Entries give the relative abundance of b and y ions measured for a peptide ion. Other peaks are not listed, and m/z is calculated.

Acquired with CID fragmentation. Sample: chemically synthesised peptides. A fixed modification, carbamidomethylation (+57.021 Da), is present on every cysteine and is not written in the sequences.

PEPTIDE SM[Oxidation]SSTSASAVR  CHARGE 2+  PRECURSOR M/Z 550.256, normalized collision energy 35
175.119 <102> = y1
235.075 <333> = b2
274.187 <51> = y2
322.107 <102> = b3
345.224 <128> = y3
346.190 <26> = y7^2
409.139 <102> = b4
432.257 <282> = y4
433.222 <102> = y9^2
503.294 <256> = y5
506.740 <256> = y10^2
510.186 <154> = b5
590.326 <307> = y6
668.256 <102> = b7
691.373 <333> = y7
755.288 <26> = b8
778.405 <359> = y8
826.325 <26> = b9
865.437 <999> = y9
925.393 <102> = b10

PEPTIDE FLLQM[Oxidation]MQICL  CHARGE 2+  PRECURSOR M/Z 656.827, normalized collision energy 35
261.160 <70> = b2
292.133 <599> = y2
374.244 <80> = b3
405.217 <440> = y3
502.302 <130> = b4
533.275 <200> = y4
649.338 <120> = b5
664.316 <30> = y5
780.378 <240> = b6
811.351 <140> = y6
908.437 <599> = b7
939.410 <210> = y7
1021.521 <999> = b8
1052.494 <70> = y8
1181.552 <80> = b9

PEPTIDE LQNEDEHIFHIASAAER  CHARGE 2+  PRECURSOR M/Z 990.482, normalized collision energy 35
304.162 <20> = y2
356.193 <20> = b3
375.199 <50> = y3
427.728 <30> = y8^2
446.236 <90> = y4
485.235 <60> = b4
533.268 <150> = y5
557.804 <10> = y10^2
563.762 <10> = b9^2
600.262 <60> = b5
604.305 <529> = y6
626.333 <60> = y11^2
632.291 <10> = b10^2
688.833 <10> = b11^2
690.855 <50> = y12^2
717.389 <340> = y7
724.352 <30> = b12^2
729.305 <40> = b6
748.368 <60> = y13^2
767.868 <60> = b13^2
803.386 <40> = b14^2
812.889 <50> = y14^2
838.905 <100> = b15^2
854.448 <619> = y8
866.364 <350> = b7
869.911 <300> = y15^2
903.426 <10> = b16^2
933.940 <150> = y16^2
979.448 <490> = b8
1001.516 <999> = y9
1114.600 <380> = y10
1126.516 <260> = b9
1251.659 <340> = y11
1263.575 <220> = b10
1376.659 <310> = b11
1380.702 <300> = y12
1447.696 <140> = b12
1495.729 <80> = y13
1534.729 <20> = b13
1605.766 <30> = b14
1676.803 <40> = b15
1738.814 <50> = y15
1805.845 <70> = b16